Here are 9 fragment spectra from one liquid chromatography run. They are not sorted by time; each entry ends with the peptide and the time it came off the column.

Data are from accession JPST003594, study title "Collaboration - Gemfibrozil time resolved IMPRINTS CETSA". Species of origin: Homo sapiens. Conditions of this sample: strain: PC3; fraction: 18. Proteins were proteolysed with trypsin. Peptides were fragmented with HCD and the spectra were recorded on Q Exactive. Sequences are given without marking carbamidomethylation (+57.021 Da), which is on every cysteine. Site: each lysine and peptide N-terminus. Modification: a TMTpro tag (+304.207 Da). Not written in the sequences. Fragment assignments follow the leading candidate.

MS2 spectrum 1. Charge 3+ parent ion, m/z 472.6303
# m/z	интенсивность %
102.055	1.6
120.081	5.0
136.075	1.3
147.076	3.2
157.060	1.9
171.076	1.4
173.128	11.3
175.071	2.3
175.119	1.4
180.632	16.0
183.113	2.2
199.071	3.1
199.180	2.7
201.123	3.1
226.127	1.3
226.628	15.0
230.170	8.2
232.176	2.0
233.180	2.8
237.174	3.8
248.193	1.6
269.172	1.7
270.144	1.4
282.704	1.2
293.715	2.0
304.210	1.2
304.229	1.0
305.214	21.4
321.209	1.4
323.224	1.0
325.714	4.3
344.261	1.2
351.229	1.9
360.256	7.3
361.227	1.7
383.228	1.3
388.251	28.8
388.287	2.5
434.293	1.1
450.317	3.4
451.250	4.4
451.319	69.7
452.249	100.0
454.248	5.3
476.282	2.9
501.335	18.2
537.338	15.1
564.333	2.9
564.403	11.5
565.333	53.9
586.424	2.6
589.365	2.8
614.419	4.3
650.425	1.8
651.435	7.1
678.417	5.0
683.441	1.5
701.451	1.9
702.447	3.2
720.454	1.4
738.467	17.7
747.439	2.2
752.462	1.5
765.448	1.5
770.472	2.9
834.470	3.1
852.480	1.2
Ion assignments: 147.076 int. SS-CO | 157.060 int. SS-H2O | 173.128 int. IS-CO | 175.071 int. SS | 183.113 int. IS-H2O | 201.123 int. IS | 282.704 y2++ | 305.214 cleaved tag | 361.227 y4-NH3++ | 434.293 y1-NH3 | 451.319 y1 | 452.249 b1 | 501.335 b2-CH4SO | 537.338 a2 | 564.403 y2 | 565.333 b2 | 614.419 b3-CH4SO | 650.425 a3 | 651.435 y3 | 678.417 b3 | 701.451 b4-CH4SO | 720.454 y4-H2O | 738.467 y4 | 747.439 b4-H2O | 765.448 b4 | 834.470 b5-H2O | 852.480 b5
Peptide: M[Oxidation]LISSIK [99%]
RT (min): 49.5

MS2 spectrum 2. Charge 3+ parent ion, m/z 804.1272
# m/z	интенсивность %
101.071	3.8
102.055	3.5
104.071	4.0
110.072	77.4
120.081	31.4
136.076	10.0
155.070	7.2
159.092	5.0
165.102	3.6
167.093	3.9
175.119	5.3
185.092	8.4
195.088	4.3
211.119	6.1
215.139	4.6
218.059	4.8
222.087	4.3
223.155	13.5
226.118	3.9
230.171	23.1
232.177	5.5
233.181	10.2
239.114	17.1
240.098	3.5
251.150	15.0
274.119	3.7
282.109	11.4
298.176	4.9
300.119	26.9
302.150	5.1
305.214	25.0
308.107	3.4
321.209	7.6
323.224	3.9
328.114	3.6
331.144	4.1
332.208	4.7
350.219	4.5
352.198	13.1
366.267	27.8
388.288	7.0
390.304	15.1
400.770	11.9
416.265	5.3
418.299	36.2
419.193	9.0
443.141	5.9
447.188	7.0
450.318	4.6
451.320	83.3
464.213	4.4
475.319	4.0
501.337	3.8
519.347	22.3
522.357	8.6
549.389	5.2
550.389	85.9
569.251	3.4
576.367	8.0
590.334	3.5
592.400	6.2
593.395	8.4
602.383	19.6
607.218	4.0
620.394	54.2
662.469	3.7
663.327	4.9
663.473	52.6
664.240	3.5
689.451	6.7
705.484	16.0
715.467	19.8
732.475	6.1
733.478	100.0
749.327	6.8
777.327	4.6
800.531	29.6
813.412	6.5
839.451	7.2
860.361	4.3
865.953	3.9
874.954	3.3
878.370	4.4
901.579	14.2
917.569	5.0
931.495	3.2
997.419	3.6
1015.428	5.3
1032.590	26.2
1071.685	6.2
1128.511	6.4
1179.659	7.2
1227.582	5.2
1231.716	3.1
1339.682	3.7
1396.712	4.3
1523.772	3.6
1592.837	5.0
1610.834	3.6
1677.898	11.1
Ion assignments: 110.072 Imm-H | 120.081 Imm-F | 185.092 int. PS | 211.119 int. TH-CO | 215.139 int. TL | 218.059 int. CG | 223.155 int. HL-CO | 239.114 int. TH | 251.150 int. HL | 282.109 int. PSD-H2O | 298.176 int. LPS | 300.119 int. PSD | 305.214 cleaved tag | 308.107 int. FC | 331.144 int. CGL | 350.219 int. HLV | 352.198 int. LTH | 390.304 a1 | 400.770 y4++ | 418.299 b1 | 447.188 int. PSDF | 451.320 y1 | 501.337 b2-H2O | 519.347 b2 | 550.389 y2 | 592.400 a3 | 602.383 b3-H2O | 607.218 int. PSDFC | 620.394 b3 | 663.473 y3 | 664.240 int. PSDFCG | 705.484 a4 | 715.467 b4-H2O | 733.478 b4 | 800.531 y4 | 839.451 y12++ | 901.579 y5 | 917.569 b6 | 1032.590 b7 | 1071.685 y7 | 1179.659 b8 | 1231.716 y8 | 1339.682 b9 | 1396.712 b10 | 1592.837 b12-H2O | 1610.834 b12 | 1677.898 y12
Peptide: LTTLPSDFCGLTHLVK [99%]
RT (min): 65.8

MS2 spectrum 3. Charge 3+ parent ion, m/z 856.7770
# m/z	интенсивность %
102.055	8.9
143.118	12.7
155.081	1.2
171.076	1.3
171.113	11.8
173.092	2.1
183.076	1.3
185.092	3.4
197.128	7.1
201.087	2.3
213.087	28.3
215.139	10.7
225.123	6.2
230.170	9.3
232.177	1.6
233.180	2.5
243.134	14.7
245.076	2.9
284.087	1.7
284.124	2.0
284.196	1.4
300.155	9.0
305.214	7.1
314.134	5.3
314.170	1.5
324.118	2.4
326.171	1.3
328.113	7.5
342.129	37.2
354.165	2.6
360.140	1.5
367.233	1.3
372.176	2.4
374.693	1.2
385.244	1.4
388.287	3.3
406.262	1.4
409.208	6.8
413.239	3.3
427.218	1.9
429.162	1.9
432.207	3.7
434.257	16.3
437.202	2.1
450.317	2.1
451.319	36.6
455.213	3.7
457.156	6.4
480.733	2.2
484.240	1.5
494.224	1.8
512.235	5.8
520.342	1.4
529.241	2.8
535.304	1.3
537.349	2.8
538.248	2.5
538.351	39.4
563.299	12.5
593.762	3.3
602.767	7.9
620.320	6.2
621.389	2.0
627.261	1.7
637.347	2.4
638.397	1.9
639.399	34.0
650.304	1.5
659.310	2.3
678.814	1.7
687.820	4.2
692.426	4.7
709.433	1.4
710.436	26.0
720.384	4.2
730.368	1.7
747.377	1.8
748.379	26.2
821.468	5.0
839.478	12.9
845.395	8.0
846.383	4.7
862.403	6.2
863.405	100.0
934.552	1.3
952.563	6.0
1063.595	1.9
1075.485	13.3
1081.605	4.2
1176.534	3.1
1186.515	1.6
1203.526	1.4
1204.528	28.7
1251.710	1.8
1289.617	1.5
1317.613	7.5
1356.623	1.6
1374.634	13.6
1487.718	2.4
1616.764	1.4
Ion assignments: 102.055 Imm-E | 143.118 int. IG-CO | 155.081 int. AT-H2O | 171.113 int. IG | 173.092 int. AT | 183.076 int. EA-H2O | 185.092 int. DP-CO | 201.087 int. EA | 213.087 int. DP | 215.139 int. EI-CO | 225.123 int. EI-H2O | 243.134 int. EI | 245.076 int. DE | 284.196 int. IGI | 300.155 int. EIG | 305.214 cleaved tag | 314.170 int. LEA | 324.118 int. PDE-H2O | 328.113 int. DPD | 342.129 int. PDE | 354.165 int. ELE-H2O | 372.176 int. ELE | 406.262 a1 | 413.239 int. EIGI | 434.257 b1 | 451.319 y1 | 455.213 int. PDEI | 457.156 int. DPDE | 512.235 int. PDEIG | 520.342 y2-H2O | 535.304 a2 | 538.351 y2 | 563.299 b2 | 620.320 b3 | 621.389 y3-H2O | 639.399 y3 | 692.426 y4-H2O | 710.436 y4 | 720.384 a4 | 730.368 b4-H2O | 748.379 b4 | 821.468 y5-H2O | 839.478 y5 | 845.395 b5-H2O | 846.383 b5-NH3 | 863.405 b5 | 934.552 y6-H2O | 952.563 y6 | 1063.595 y7-H2O | 1075.485 b7 | 1081.605 y7 | 1176.534 a8 | 1186.515 b8-H2O | 1204.528 b8 | 1251.710 y9 | 1289.617 a9 | 1317.613 b9 | 1356.623 b10-H2O | 1374.634 b10 | 1487.718 b11 | 1616.764 b12
Peptide: EEGQDPDEIGIELEATSK [99%]
RT (min): 58.5

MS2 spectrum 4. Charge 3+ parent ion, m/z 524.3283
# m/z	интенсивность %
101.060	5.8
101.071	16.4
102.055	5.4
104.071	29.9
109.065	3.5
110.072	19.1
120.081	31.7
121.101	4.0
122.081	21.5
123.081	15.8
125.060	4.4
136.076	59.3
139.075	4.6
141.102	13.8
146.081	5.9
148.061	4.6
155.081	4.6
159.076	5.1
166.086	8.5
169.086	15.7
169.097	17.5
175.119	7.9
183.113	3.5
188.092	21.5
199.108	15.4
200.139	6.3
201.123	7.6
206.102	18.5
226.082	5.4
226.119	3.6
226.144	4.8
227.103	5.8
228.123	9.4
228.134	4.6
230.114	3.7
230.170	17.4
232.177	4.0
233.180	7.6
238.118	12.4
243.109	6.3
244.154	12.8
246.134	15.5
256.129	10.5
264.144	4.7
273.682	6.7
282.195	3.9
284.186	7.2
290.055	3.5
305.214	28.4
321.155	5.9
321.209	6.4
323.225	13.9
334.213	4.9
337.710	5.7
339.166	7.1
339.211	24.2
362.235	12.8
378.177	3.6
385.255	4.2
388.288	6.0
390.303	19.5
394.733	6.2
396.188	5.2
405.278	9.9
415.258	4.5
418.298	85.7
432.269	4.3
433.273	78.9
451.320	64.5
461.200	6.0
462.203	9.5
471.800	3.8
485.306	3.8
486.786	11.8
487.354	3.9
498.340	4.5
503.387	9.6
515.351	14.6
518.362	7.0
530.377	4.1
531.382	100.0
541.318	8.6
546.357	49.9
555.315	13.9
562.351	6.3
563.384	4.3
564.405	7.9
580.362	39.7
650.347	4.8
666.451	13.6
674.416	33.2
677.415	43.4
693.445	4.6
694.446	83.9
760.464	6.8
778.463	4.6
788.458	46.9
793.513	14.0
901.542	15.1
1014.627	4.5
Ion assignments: 102.055 Imm-E | 136.076 Imm-Y | 305.214 cleaved tag | 339.211 y3++ | 390.303 a1 | 418.298 b1 | 451.320 y1 | 503.387 a2 | 531.382 b2 | 562.351 y2-H2O | 580.362 y2 | 666.451 a3 | 677.415 y3 | 694.446 b3 | 778.463 y4 | 793.513 b4
Peptide: LIYVTPEK [95%]
RT (min): 55.3

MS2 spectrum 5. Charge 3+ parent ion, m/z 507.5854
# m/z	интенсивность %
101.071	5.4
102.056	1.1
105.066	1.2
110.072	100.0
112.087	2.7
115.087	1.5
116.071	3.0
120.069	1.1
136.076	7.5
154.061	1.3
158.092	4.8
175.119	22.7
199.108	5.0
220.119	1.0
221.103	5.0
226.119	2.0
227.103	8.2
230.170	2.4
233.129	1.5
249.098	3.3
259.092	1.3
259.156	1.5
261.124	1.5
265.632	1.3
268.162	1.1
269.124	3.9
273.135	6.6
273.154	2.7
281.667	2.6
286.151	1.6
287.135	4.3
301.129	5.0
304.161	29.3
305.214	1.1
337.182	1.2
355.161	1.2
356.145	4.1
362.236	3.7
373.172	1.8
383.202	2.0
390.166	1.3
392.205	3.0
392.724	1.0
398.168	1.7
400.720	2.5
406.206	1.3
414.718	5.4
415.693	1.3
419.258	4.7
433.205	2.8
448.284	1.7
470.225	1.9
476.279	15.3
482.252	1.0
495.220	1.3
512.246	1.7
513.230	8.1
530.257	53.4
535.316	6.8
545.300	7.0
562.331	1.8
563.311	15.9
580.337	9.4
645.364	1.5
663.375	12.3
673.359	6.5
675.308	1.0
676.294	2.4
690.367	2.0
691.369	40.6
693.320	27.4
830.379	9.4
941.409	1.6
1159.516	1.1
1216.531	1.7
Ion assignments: 101.071 Imm-Q | 102.056 Imm-E | 110.072 Imm-H | 112.087 Imm-R-NH3 | 136.076 Imm-Y | 158.092 y1-NH3 | 175.119 y1 | 199.108 int. PE-CO | 227.103 int. PE | 233.129 int. YP-CO | 259.092 int. EE | 261.124 int. YP | 265.632 y4++ | 273.135 int. HY-CO | 286.151 y2-H2O | 287.135 y2-NH3 | 301.129 int. HY | 304.161 y2 | 305.214 cleaved tag | 356.145 int. PEE | 362.236 b1 | 390.166 int. YPE | 406.206 b6-NH3++ | 414.718 b6++ | 415.693 y6++ | 419.258 b2 | 433.205 y3 | 448.284 a3 | 476.279 b3 | 512.246 y4-H2O | 513.230 y4-NH3 | 530.257 y4 | 535.316 a4 | 545.300 b4-H2O | 563.311 b4 | 663.375 a5 | 673.359 b5-H2O | 675.308 y5-H2O | 676.294 y5-NH3 | 691.369 b5 | 693.320 y5 | 830.379 y6 | 941.409 y7-NH3 | 1159.516 y10
Peptide: GGGSQHYPEER [99%]
RT (min): 19.8

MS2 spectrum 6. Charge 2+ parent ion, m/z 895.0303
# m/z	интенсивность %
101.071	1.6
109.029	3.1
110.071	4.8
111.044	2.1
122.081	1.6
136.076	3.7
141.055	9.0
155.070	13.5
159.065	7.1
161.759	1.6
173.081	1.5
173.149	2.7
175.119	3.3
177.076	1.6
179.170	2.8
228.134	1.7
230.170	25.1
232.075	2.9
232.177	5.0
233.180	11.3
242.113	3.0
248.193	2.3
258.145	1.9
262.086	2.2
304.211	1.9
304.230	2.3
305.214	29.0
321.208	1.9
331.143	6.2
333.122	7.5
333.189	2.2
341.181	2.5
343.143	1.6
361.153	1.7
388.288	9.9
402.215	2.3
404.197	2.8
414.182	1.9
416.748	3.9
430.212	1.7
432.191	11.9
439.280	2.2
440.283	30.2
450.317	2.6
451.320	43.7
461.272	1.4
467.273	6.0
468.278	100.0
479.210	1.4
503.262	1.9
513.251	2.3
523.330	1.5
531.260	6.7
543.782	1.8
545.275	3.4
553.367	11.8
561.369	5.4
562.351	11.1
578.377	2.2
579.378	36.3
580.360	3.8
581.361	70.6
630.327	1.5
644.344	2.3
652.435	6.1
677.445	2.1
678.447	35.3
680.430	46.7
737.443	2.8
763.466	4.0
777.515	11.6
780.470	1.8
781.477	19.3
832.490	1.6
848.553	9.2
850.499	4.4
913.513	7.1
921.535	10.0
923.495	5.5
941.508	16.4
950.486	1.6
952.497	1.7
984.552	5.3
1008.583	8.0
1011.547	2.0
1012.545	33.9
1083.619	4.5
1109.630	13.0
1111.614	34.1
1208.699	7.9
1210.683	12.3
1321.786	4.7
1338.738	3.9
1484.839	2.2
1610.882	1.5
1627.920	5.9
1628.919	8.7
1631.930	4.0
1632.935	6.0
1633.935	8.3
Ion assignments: 101.071 Imm-Q | 136.076 Imm-Y | 228.134 int. VQ | 232.075 int. CA | 262.086 int. TC | 305.214 cleaved tag | 331.143 int. CAV | 333.122 int. TCA | 343.143 int. VTC-H2O | 361.153 int. VTC | 430.212 int. CAVV | 432.191 int. VTCA | 440.283 a1 | 451.320 y1 | 468.278 b1 | 553.367 a2 | 561.369 y2-H2O | 562.351 y2-NH3 | 579.378 y2 | 581.361 b2 | 652.435 a3 | 678.447 y3 | 680.430 b3 | 763.466 b4-H2O | 777.515 y4 | 781.477 b4 | 848.553 y5 | 913.513 a5 | 923.495 b5-H2O | 941.508 b5 | 984.552 a6 | 1008.583 y6 | 1012.545 b6 | 1083.619 a7 | 1109.630 y7 | 1111.614 b7 | 1208.699 y8 | 1210.683 b8 | 1321.786 y9 | 1338.738 b9
Peptide: YIVTCAVVQK [99%]
RT (min): 53.0

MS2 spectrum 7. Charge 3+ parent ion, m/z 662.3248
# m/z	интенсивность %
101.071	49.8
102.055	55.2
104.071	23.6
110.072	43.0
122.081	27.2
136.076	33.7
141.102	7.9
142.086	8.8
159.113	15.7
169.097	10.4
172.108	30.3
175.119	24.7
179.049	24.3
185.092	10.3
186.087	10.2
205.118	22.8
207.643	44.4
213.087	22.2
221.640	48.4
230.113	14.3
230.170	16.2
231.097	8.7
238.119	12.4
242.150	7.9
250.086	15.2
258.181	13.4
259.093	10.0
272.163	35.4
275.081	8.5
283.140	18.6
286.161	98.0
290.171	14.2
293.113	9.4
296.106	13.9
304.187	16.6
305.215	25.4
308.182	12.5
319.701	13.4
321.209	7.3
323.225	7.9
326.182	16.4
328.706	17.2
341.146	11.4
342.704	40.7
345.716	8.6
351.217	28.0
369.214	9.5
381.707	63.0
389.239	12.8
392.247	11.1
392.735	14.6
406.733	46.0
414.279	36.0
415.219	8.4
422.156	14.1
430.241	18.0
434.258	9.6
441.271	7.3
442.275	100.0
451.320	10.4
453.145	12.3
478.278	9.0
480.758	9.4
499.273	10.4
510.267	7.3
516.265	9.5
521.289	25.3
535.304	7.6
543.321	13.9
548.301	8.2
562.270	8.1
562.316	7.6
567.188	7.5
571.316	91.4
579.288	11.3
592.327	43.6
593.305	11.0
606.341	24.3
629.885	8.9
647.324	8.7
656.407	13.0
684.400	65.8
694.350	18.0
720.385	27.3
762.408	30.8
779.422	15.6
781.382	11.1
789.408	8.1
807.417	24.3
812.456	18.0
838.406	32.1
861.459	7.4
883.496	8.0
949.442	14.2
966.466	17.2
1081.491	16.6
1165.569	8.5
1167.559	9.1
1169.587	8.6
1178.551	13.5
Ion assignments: 101.071 Imm-Q | 102.055 Imm-E | 136.076 Imm-Y | 172.108 y3++ | 175.119 y1 | 305.215 cleaved tag | 326.182 y3-NH3 | 392.247 b1 | 430.241 y4 | 521.289 b2 | 592.327 b3 | 593.305 y5 | 694.350 y6 | 720.385 b5 | 779.422 a6 | 781.382 y7 | 789.408 b6-H2O | 807.417 b6 | 838.406 y8 | 949.442 y9-NH3 | 966.466 y9 | 1081.491 y10 | 1178.551 y11
Peptide: SEAAGSPDQGSTYSPAR [99%]
RT (min): 31.5

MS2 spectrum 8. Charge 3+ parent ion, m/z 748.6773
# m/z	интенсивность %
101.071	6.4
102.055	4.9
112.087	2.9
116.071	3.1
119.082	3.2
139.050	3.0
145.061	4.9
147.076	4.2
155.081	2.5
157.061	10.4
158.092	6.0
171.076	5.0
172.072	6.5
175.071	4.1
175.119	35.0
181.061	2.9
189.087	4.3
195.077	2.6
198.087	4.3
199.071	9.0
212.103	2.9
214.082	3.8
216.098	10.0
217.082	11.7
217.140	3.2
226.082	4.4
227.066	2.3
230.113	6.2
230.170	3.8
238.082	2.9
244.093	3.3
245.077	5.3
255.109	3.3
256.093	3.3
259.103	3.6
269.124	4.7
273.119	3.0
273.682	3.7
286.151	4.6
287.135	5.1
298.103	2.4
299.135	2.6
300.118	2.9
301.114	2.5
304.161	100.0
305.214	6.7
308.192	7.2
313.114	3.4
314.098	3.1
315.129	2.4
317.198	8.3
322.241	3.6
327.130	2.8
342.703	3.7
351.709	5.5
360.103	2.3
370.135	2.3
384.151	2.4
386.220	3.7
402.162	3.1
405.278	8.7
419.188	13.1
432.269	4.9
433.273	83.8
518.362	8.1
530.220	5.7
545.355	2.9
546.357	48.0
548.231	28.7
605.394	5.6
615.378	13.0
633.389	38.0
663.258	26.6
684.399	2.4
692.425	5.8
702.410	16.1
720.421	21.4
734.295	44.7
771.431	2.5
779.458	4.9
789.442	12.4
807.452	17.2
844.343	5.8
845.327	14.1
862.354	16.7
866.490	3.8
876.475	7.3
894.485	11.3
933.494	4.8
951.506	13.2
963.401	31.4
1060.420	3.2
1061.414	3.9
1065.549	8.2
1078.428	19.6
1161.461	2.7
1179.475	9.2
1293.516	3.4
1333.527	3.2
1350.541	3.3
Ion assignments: 101.071 Imm-Q | 102.055 Imm-E | 112.087 Imm-R-NH3 | 145.061 int. SG | 147.076 int. SS-CO | 157.061 int. SS-H2O | 158.092 y1-NH3 | 172.072 int. GN | 175.071 int. SS | 175.119 y1 | 189.087 int. TD-CO | 198.087 int. NT-H2O | 199.071 int. TD-H2O | 212.103 int. TQ-H2O | 216.098 int. NT | 217.082 int. TD | 227.066 int. DE-H2O | 230.113 int. TQ | 245.077 int. DE | 255.109 int. GNT-H2O | 259.103 int. SGN | 273.119 int. GNT | 286.151 y2-H2O | 287.135 y2-NH3 | 304.161 y2 | 305.214 cleaved tag | 315.129 int. QAD | 360.103 int. DED | 402.162 y3-NH3 | 405.278 a1 | 419.188 y3 | 433.273 b1 | 518.362 a2 | 530.220 y4-H2O | 546.357 b2 | 548.231 y4 | 605.394 a3 | 615.378 b3-H2O | 633.389 b3 | 663.258 y5 | 692.425 a4 | 702.410 b4-H2O | 720.421 b4 | 734.295 y6 | 779.458 a5 | 789.442 b5-H2O | 807.452 b5 | 844.343 y7-H2O | 845.327 y7-NH3 | 862.354 y7 | 866.490 a6 | 876.475 b6-H2O | 894.485 b6 | 933.494 b7-H2O | 951.506 b7 | 963.401 y8 | 1060.420 y9-H2O | 1061.414 y9-H2O isotope | 1065.549 b8 | 1078.428 y9 | 1161.461 y10-H2O | 1179.475 y10 | 1293.516 y11 | 1350.541 y12
Peptide: QLSSSSGNTDTQADEDER [99%]
RT (min): 29.7

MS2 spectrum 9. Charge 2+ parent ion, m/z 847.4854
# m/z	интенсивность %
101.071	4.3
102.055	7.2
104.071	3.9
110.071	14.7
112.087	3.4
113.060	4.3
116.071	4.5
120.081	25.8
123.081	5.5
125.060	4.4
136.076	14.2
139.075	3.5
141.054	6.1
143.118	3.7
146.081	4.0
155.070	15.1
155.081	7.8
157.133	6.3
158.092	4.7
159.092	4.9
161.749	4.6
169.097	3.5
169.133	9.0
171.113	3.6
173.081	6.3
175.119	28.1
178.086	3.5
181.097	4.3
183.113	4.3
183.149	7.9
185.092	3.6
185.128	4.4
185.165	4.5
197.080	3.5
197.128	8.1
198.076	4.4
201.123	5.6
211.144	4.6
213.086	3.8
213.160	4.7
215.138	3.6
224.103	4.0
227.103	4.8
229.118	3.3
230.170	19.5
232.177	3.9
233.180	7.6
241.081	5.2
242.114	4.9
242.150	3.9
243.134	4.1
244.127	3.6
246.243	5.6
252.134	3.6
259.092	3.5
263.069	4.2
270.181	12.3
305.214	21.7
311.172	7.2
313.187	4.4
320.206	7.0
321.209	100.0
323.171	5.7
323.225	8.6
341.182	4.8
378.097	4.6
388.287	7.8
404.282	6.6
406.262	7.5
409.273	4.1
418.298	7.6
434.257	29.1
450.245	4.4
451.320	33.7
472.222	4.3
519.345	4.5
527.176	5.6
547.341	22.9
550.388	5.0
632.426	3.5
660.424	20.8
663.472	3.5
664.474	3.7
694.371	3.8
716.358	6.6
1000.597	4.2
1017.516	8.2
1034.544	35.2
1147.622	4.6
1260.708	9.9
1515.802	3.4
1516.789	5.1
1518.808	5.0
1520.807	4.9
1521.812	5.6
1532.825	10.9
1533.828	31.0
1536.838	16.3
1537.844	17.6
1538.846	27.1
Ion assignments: 102.055 Imm-E | 112.087 Imm-R-NH3 | 120.081 Imm-F | 158.092 y1-NH3 | 175.119 y1 | 224.103 int. PGS-H2O | 242.114 int. PGS | 244.127 int. GSV | 305.214 cleaved tag | 341.182 int. PGSV | 406.262 a1 | 434.257 b1 | 450.245 y4 | 472.222 int. PGSVM | 519.345 a2 | 547.341 b2 | 632.426 a3 | 660.424 b3 | 694.371 y6 | 1000.597 b7 | 1017.516 y10-NH3 | 1034.544 y10 | 1147.622 y11 | 1260.708 y12
Peptide: ELLPGSVMLGFAR [99%]
RT (min): 69.5